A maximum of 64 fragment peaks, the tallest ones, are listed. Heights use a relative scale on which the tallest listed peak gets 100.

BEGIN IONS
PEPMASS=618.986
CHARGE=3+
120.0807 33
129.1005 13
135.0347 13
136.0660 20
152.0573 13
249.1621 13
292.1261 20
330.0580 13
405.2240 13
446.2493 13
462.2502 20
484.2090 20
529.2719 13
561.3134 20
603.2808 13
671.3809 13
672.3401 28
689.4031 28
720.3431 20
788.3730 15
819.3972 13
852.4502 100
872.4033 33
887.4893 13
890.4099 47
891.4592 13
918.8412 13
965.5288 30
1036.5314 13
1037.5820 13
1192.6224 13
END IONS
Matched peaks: 120.0807 is imm F, 129.1005 is y1-H2O, 292.1261 is internal YQ, 462.2502 is y4, 484.2090 is b5-H2O, 561.3134 is y5, 671.3809 is y6-H2O, 672.3401 is y6-NH3, 819.3972 is b8, 852.4502 is y7, 872.4033 is b9-H2O, 890.4099 is b9, 965.5288 is y8
Peptide: VATDDIGFAIYQVDLSK (confidence 90%)
Monoisotopic mass: 1853.9411 Da | From protein: 2',3'-cyclic-nucleotide 2'-phosphodiesterase/3'-nucleotidase (cpdB, P08331) | Residues: 631-647 | Organism: Escherichia coli | Neutral mass: 1853.936 Da

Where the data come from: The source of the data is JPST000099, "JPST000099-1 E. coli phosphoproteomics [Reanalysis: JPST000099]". The biological source of the sample is Escherichia coli. Conditions of this sample: extract: phosphopeptide enrichment. Digestion of the proteins employed trypsin. Data acquired on TripleTOF 5600.